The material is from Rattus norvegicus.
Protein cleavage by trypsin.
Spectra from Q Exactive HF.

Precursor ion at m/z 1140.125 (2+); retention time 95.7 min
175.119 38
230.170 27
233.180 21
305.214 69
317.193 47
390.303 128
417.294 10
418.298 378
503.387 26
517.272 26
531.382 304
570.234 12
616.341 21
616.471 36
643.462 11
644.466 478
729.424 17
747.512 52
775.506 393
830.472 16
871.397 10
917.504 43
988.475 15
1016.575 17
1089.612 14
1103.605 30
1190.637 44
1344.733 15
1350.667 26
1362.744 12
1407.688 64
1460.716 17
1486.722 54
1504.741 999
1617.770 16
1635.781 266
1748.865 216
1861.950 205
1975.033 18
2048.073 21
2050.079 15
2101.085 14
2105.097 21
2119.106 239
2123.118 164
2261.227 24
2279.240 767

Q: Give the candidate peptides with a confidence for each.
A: [TMTpro]-IILMPGC[Carbamidomethyl]SSVSTLVAEAAR
Estimated confidence: 0.99
Lower-ranked matches: nothing close

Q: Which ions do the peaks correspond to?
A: y1 175.119, intact tag 305.214, y3 317.193, a1 390.303, b1 418.298, a2 503.387, y5 517.272, b2 531.382, y6 616.341, a3 616.471, b3 644.466, y7 729.424, a4 747.512, b4 775.506, y8 830.472, y9 917.504, y10 1016.575, b7 1089.612, y11 1103.605, y12 1190.637, b10-H2O 1344.733, y13 1350.667, b10 1362.744, y14 1407.688, y15-H2O 1486.722, y15 1504.741, y16-H2O 1617.770, y16 1635.781, y17 1748.865, y18 1861.950, p 2279.240